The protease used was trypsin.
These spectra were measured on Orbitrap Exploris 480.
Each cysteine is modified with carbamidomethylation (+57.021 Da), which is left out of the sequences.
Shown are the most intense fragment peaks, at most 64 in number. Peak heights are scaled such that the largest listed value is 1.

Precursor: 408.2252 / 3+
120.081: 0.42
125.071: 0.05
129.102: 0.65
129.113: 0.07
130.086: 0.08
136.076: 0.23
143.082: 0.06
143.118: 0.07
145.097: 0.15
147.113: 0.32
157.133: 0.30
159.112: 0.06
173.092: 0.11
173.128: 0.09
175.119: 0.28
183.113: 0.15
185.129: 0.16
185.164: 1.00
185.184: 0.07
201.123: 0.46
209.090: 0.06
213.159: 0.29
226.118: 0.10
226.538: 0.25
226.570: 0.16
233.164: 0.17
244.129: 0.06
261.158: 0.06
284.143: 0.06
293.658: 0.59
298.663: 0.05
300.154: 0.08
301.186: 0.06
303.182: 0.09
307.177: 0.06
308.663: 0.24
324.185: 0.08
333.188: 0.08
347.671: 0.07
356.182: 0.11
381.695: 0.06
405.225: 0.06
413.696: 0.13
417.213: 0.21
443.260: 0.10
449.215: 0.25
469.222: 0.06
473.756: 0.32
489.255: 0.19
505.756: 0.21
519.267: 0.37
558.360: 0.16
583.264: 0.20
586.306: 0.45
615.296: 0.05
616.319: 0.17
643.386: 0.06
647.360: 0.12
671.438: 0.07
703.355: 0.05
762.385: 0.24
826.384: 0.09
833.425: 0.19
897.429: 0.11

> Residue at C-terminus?
R (arginine).

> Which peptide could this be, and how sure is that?
LVLADKNFM[Oxidation]R
Certainty: 99%

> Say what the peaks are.
175.119 = y1 +R, 469.222 = y3 +FM[Oxidation], 583.264 = y4 +N, 356.182 = y5(2+) +K, 826.384 = y6 +D, 413.696 = y6(2+), 897.429 = y7 +A, 449.215 = y7(2+), 505.756 = y8(2+) +L, 213.159 = b2 +LV, 405.225 = y3-CH4SO, 519.267 = y4-CH4SO, 647.360 = y5-CH4SO, 324.185 = y5-CH4SO(2+), 347.671 = y5-NH3(2+), 762.385 = y6-CH4SO, 381.695 = y6-CH4SO(2+), 833.425 = y7-CH4SO, 417.213 = y7-CH4SO(2+), 473.756 = y8-CH4SO(2+), 185.164 = a2, 300.154 = LAD internal, 120.081 = imm(F), 129.113 = imm(R)

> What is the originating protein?
MFS transporter (CBS1_00410, A0AAE6CD01), residues 213 to 222.

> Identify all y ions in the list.
y1, y3, y4, y5, y6, y7 and y8.

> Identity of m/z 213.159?
Assignment for m/z 213.159: b2, i.e. the first 2 residues (LV), charge 1+.

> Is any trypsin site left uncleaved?
The enzyme failed to cut after K6, giving a count of 1.